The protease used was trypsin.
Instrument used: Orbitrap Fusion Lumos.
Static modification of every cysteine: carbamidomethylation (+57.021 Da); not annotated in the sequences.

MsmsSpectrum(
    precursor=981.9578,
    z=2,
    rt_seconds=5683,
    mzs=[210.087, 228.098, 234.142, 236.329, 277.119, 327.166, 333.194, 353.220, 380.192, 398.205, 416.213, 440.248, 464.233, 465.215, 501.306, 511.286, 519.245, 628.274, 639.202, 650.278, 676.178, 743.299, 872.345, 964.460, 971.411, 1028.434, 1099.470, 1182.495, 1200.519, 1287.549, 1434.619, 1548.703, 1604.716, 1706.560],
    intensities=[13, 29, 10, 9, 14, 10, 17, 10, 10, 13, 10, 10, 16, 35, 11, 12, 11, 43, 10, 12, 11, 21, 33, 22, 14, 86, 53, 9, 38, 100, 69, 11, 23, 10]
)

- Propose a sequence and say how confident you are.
  ASSLGLFSTAGVEDYCASK [almost certain]

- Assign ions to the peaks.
  b3-H2O = 228.098, y2 = 234.142, b5-H2O = 398.205, b5 = 416.213, y4 = 465.215, b6-H2O = 511.286, y5 = 628.274, y6 = 743.299, y7 = 872.345, y8 = 971.411, y9 = 1028.434, y10 = 1099.470, y11 = 1200.519, y12 = 1287.549, y13 = 1434.619, y15 = 1604.716

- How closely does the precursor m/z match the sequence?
  Computed m/z 981.9593, giving -1.5 ppm error.

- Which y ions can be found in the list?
  y2, y4, y5, y6, y7, y8, y9, y10, y11, y12, y13 and y15.